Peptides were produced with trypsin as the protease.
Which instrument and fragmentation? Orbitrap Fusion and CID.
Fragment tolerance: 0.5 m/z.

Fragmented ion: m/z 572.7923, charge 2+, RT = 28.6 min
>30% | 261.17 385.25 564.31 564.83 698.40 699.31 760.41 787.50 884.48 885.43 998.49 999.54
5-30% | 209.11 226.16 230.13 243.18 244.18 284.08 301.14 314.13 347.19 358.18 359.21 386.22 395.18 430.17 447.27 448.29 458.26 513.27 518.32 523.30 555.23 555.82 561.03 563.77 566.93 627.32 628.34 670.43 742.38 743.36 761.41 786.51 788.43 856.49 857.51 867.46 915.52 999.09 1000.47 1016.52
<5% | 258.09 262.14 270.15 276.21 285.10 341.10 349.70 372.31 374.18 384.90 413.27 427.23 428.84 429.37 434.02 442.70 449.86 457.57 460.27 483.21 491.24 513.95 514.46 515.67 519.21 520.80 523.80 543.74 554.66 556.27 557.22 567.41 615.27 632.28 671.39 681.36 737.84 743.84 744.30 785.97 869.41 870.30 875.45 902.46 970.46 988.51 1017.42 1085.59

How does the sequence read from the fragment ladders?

At charge 2+, a precursor m/z of 572.7923 gives a neutral mass of 1143.570 Da.

y ladder (C-terminus first), start = water + proton (19.018):
y2 261.17: +242.15 = a mass that would fit E + L/I, or K/Q + N
y3 447.27: +186.10 = W
y4 518.32: +71.05 = A
y5 632.28: +113.96 = N
y6 760.41: +128.13 = K/Q
y7 875.45: +115.04 = D
y8 988.51: +113.06 = L/I
MH+ - last y ion: 156.07 = R

b series, N-terminal residue first, counted from a proton (1.007):
b2 270.15: +269.14 = a mass that would fit L/I + R
b3 385.25: +115.10 = D
b4 513.27: +128.02 = K/Q
b5 627.32: +114.05 = N
b6 698.40: +71.08 = A
b7 884.48: +186.08 = W
b8 998.49: +114.01 = N
How far from the last b ion to MH+ minus water? 128.08 = K/Q

Peptide matched to the spectrum: RIDQNAWNK, computed mass 1143.579 Da. Note that the steps do not separate L from I or K from Q.

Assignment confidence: 0.99
Assigned peaks:
y2-H2O 243.18
y2-NH3 244.18
y2 261.17
b2 270.15
b3 385.25
b3 iso1 386.22
y3 447.27
y3 iso1 448.29
b4 513.27
y4 518.32
y4 iso1 519.21
parent-H2O++ 563.77
y5-NH3 615.27
b5 627.32
b5 iso1 628.34
y5 632.28
a6 670.43
b6-NH3 681.36
b6 698.40
b6 iso1 699.31
y6-NH3 743.36
y6 760.41
y6 iso1 761.41
a7 856.49
b7-NH3 867.46
y7 875.45
b7 884.48
b7 iso1 885.43
y8 988.51
b8 998.49